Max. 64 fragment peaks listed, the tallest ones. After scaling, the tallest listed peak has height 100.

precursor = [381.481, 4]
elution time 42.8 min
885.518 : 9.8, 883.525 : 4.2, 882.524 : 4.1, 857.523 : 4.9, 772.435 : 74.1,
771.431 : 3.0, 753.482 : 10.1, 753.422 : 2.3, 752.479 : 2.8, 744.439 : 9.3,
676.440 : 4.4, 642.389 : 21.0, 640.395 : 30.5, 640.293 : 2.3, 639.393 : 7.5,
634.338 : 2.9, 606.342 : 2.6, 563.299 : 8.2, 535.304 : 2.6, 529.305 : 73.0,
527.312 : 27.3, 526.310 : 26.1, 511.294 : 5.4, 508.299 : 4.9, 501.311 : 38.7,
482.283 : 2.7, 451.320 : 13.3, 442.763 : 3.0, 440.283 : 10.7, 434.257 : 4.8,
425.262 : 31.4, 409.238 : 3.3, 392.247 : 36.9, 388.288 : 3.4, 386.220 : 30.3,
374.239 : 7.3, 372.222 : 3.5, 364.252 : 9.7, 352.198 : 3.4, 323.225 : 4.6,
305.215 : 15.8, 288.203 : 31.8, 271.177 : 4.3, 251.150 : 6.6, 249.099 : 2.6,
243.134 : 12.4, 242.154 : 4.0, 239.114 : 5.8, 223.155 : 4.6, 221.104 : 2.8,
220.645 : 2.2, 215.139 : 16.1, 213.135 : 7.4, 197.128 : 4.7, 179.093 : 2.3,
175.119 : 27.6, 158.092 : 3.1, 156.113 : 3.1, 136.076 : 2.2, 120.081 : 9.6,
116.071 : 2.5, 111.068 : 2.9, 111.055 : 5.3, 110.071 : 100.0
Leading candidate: [+304.2071]-SHLEIITHLR, 0.99
PTMs: a TMTpro tag on the N-terminus | Molecular formula: C62[13C]7H116N18[15N]2O18 | Theoretical neutral mass: 1521.8952 Da | Intensity explained: 65% | Bond coverage: 9 of 9 | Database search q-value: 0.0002 | Precursor neutral mass: 1521.895 Da | Order not fixed by the main ion series: none
Fragment annotation:
175.12: y1
288.20: y2
425.26: y3
213.14: y3²⁺
526.31: y4
639.39: y5
752.48: y6
392.25: b1
529.31: b2
642.39: b3
771.43: b4
386.22: b4²⁺
442.76: b5²⁺
158.09: y1-NH3
271.18: y2-NH3
508.30: y4-H2O
511.29: b2-H2O
753.42: b4-H2O
364.25: a1
501.31: a2
197.13: internal-IT-H2O
215.14: internal-IT
221.10: internal-TH-H2O
223.16: internal-HL-CO
239.11: internal-TH
243.13: internal-LE
251.15: internal-HL
352.20: internal-ITH
110.07: imm(H)
305.22: cleaved tag

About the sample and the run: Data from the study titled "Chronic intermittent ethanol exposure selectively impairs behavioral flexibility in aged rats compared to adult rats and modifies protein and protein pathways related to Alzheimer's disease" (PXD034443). The specimen is from Rattus norvegicus. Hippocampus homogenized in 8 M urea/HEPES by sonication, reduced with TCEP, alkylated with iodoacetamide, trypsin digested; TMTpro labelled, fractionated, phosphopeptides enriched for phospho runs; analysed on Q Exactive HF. Experimental condition: material: hippocampus; time: aged (70 weeks old at start); tmt mix: ethanol gavage and water gavage rats; fraction: 8. The proteins had been digested by trypsin. Run on Q Exactive HF.